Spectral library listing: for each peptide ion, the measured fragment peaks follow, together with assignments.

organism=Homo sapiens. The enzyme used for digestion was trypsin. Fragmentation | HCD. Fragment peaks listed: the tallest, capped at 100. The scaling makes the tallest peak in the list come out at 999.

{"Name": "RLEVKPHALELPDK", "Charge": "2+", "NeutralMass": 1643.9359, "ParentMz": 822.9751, "mz": [359.193,643.883,1286.759,587.341,1173.675,472.277,749.923,626.399,814.476,629.885,1258.767,1019.554,231.124,813.978,758.930,147.113,399.235,931.549,522.820,262.140,601.320,1044.637,860.510,714.404,129.102,341.182,573.345,785.439,266.161,498.303,213.087,692.408,508.823,661.369,235.119,634.879,466.278,251.150,265.153,1145.681,548.284,1016.640,578.835,130.086,609.373,578.336,832.516,515.330,1363.523,621.377,231.098,1147.653,1156.658,903.570,1246.723,1381.531,157.108,583.309,175.119,430.758,579.358,1242.750,454.266,1394.631,500.310,564.329,470.308,1270.745,608.365,922.501,766.345,1269.727,270.193,804.353,166.061,243.134,185.093,244.129,207.124,452.281,873.451,904.550,530.799,1345.527,674.326,185.128,200.140,166.098,225.171,691.276,382.209,314.171,326.172,306.156,521.794,789.464,551.823,215.139,741.919,1333.521], "RelativeIntensity": [999,970,511,421,414,384,376,342,245,234,206,178,161,140,129,127,120,110,110,109,108,106,106,101,100,99,99,89,86,83,82,81,72,67,66,64,63,60,60,57,55,54,48,47,45,43,43,42,42,41,40,37,37,36,36,36,35,33,32,31,29,29,29,29,27,27,26,26,26,25,25,24,24,24,24,22,22,22,21,21,21,20,20,19,19,19,18,18,18,18,18,18,18,17,17,17,17,17,17,17], "assignment": ["y3","b11^2+","b11","b10^2+","b10","y4","b13^2+","b5","precursor-H2O^2+ isotope","","a11","y9","","precursor-H2O^2+","","y1","b3","b8","b9^2+","y2","y5","b9","b7","y6","y1-H2O","y3-H2O","","y7","","b4","PD internal","b12^2+","","PHALEL internal","PH internal","b11-H2O^2+","b8^2+","","","a10","PHALE internal","a9","b10-H2O^2+ isotope","y1-NH3","b5-NH3","b10-H2O^2+","a7","","","","","y10","b10-NH3","","y11","","","y5-H2O","","b7^2+","","","y4-H2O","","","","a4","","","y8","","b11-NH3","b2","","","LE internal","PD-CO internal","y2-H2O","PH-CO internal","","","","","","","AL internal","","","","","b3-NH3","ALE internal","LPD internal","PHA internal","","","","LE-CO internal","",""]}
Estimated confidence: 0.99

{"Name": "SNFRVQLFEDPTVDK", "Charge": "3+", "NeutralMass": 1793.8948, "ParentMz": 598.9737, "mz": [120.081,242.150,559.307,886.527,492.292,845.463,129.102,732.382,147.112,155.082,817.467,803.377,413.203,202.083,674.333,224.139,361.207,173.129,130.086,101.071,797.411,199.181,951.444,887.519,262.140,127.087,943.514,143.118,1035.524,604.318,992.520,950.438,102.055,171.149,520.804,234.144,131.082,828.437,157.061,719.362,799.910,199.072,787.424,930.512,704.377,183.113,277.118,730.430,243.132,505.251,1056.221,136.075,675.328,254.116,171.112,983.562,541.300,201.124,254.149,715.364,181.098,249.123,763.895,110.071,169.134,228.134,543.521,226.118,409.240,115.050,270.107,258.143,159.076,311.171,223.501,245.339,198.086,174.089,172.863,228.006,113.666,100.448], "RelativeIntensity": [999,794,674,451,389,339,326,302,271,267,255,205,187,176,172,172,162,159,158,151,150,149,149,142,134,91,89,85,85,84,83,82,80,79,75,74,74,74,70,62,62,61,61,56,56,52,51,51,51,51,50,50,50,50,50,49,49,49,49,49,48,48,47,46,45,45,45,45,44,43,42,42,41,41,39,39,38,38,37,37,35,32], "assignment": ["imm. F","QL internal","y5","","","b7","y1-H2O","b6","y1","","a7","y7","DPTV internal","b2","y6","","y3","TV-CO internal","y1-NH3","imm. Q","y13^2+","","","","y2","","","","","b5","b8","y8","imm. E","","","","","b7-NH3","","","","","","","a6","TV-H2O internal","FE internal","","","b4","","","","","","","y5-H2O","TV internal","","","","FE-CO internal","","","","VQ internal","","","","","","","","","","","","a2","","","",""]}
Estimated confidence: 0.99

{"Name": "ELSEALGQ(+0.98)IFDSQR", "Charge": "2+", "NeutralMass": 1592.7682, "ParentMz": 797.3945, "mz": [951.457,390.211,765.388,288.121,1064.532,652.307,217.083,312.157,215.140,185.166,225.124,175.120,213.159,270.109,894.441,512.238,505.239,895.428,441.198,199.073,197.130,243.136,625.326,1135.570,423.192,244.167,110.072,911.428,682.356,357.175,636.404,570.469,120.082,286.151,229.119,201.088,136.076,174.566,130.087,172.333,153.569], "RelativeIntensity": [999,490,393,358,336,310,250,249,213,195,175,169,150,150,104,103,102,91,88,85,78,76,74,72,68,67,63,61,59,57,57,56,51,45,41,41,38,35,32,31,30], "assignment": ["y8","y3","y6","SEA internal","y9","y5","SE internal","b3-H2O","a2","","b2-H2O","y1","","SEA-H2O internal","y7","b5-H2O","y4","","b4-H2O","SE-H2O internal","","b2","b6-H2O","y10","","","","","","","","","imm. F","y2-NH3","","EA internal","","","","",""]}
Estimated confidence: 0.99